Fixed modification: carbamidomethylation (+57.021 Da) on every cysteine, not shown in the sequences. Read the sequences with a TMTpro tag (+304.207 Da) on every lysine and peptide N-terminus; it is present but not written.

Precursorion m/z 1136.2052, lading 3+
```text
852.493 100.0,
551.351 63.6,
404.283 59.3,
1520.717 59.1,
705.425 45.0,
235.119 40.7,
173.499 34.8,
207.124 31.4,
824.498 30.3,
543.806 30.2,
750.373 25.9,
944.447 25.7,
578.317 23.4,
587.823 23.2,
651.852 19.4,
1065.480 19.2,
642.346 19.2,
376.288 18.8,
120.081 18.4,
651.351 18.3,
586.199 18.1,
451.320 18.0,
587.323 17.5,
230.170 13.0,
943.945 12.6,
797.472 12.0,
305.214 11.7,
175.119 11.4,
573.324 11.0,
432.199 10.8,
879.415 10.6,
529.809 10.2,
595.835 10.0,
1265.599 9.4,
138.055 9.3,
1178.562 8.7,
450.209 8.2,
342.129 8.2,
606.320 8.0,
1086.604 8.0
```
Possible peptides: {"VFPGFPHSQPEDEDPSASLGEEGSSGSLSR": 0.99}
Modified residues: only the fixed ones
Intensity explained: 86%
Backbone bonds with an ion: 15 of 29
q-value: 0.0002
Order taken from the database: P3-G4, P6-H7, P10-D14, P15-A17, G20-E21, G23-S24, S25-S29
Interpreted peaks:
175.119 y1
606.320 y6
750.373 y8
879.415 y9
1065.480 y11
1178.562 y12
1265.599 y13
1520.717 y16
404.283 b1
551.351 b2
705.425 b4
852.493 b5
1086.604 b7
543.806 b7 2+
587.323 b8 2+
651.351 b9 2+
943.945 b14 2+
578.317 b8-H2O 2+
642.346 b9-H2O 2+
376.288 a1
824.498 a5
207.124 internal PH-CO
235.119 internal PH
342.129 internal PED
450.209 internal PHSQ
586.199 internal PEDED
120.081 imm. F
305.214 whole tag
587.823 b8 2+ iso1
651.852 b9 2+ iso1
944.447 b14 2+ iso1

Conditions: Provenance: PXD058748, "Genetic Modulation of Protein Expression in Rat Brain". Derived from Rattus norvegicus. The sample: material: whole brain. Proteins were subjected to digestion with trypsin. Note that the data were acquired on Orbitrap Fusion with HCD fragmentation.